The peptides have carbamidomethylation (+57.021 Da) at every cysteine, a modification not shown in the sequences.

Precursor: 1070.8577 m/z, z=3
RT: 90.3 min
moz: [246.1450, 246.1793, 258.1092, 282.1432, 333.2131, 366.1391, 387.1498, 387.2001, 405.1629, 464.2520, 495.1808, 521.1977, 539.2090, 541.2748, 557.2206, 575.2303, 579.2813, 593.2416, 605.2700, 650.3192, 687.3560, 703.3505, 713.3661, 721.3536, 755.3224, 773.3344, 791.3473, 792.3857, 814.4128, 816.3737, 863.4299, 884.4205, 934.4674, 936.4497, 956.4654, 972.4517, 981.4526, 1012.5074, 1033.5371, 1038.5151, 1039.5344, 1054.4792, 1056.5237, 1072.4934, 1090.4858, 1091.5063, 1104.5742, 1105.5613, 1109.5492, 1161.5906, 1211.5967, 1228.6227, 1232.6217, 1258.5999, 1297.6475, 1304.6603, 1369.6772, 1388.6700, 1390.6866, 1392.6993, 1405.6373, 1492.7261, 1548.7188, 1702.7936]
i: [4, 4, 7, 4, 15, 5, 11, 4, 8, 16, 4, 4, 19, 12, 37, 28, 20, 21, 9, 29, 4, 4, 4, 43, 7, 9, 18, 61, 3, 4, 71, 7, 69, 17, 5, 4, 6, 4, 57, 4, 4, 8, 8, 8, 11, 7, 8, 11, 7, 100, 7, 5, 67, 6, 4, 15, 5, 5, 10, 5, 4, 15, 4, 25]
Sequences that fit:
1) STSESTPTPTTPAFAATATSAAGAVAAAAADMSVK: 99%
Theoretical neutral mass: 3209.5398 Da
Precursor mass error: +3.6 ppm
Matched intensity: 71%
Backbone bonds with an ion: 21 of 34
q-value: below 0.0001
Observed mass: 3209.551 Da
Ions assigned:
- 1161.5906: y13
- 863.4299: y9
- 934.4674: y10
- 1232.6217: y14
- 792.3857: y8
- 1033.5371: y11
- 721.3536: y7
- 650.3192: y6
- 575.2303: b6-H2O
- 593.2416: b6
- 579.2813: y5
- 791.3473: b8
- 464.2520: y4
- 333.2131: y3
- 387.1498: b4-H2O
- 1090.4858: b11
- 1390.6866: y16
- 773.3344: b8-H2O
- 1104.5742: y12
- 1072.4934: b11-H2O
- 405.1629: b4
- 258.1092: b3-H2O
- 1258.5999: b13
- 1405.6373: b14
- 1012.5074: y23(2+)
- 387.2001: int. PAFA
- 703.3505: y7-H2O
- 246.1793: y2

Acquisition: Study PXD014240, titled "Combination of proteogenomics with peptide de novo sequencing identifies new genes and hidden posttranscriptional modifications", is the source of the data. Biological source: Sordaria macrospora. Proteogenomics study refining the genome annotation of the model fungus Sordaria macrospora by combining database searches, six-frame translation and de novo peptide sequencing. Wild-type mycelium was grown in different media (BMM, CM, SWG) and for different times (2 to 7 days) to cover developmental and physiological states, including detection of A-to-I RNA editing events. The sample: strain: R19027 (wild type); genotype: wild type; genome: PRJNA391581; material: mycelium; time: 7 days; medium: BMM liquid medium; method: trypsin digestion, pH 8. The proteins underwent trypsin digestion.